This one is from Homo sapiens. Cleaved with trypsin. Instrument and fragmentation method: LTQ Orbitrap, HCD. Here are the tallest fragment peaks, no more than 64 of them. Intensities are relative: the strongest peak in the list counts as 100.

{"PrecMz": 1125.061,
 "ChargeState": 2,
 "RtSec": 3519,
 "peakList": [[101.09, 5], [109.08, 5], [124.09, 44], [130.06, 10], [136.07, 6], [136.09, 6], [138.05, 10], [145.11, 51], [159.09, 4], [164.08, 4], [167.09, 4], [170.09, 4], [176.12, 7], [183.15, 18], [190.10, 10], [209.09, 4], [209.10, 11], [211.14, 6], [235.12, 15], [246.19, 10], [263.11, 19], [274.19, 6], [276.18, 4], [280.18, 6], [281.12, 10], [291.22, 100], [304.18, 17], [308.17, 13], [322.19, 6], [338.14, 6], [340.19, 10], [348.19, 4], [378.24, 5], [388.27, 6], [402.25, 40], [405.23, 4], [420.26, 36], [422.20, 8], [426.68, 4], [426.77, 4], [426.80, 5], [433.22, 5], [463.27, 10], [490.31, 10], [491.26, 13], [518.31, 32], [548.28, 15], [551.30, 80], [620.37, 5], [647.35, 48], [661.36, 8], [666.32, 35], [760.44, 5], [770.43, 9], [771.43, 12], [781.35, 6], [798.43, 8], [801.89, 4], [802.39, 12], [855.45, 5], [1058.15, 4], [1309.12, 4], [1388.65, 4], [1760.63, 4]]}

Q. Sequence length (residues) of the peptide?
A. The peptide has 16 residues.

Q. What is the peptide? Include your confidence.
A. (+144.10)-YPIEHGIITNWDDMEK(+144.10), 0.99

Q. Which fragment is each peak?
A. imm(Y) (136.07) | cleaved tag (145.11) | imm(W) (159.09) | int PI-CO (183.15) | int PI (211.14) | y_1-NH3 (274.19) | a_1 (280.18) | y_1 (291.22) | b_1 (308.17) | int PIE (340.19) | y_2-H2O (402.25) | b_2 (405.23) | y_2 (420.26) | a_3 (490.31) | b_3 (518.31) | y_3 (551.30) | b_4 (647.35) | y_4 (666.32) | y_5 (781.35) | y_12++ (801.89)

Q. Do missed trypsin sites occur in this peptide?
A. It has none.

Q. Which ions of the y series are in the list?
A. y1, y2, y3, y4, y5 and y12.

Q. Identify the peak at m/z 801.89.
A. At m/z 801.89: y_12++, corresponding to the last 12 residues (HGIITNWDDMEK), charge 2+.

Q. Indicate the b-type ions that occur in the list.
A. b1, b2, b3 and b4.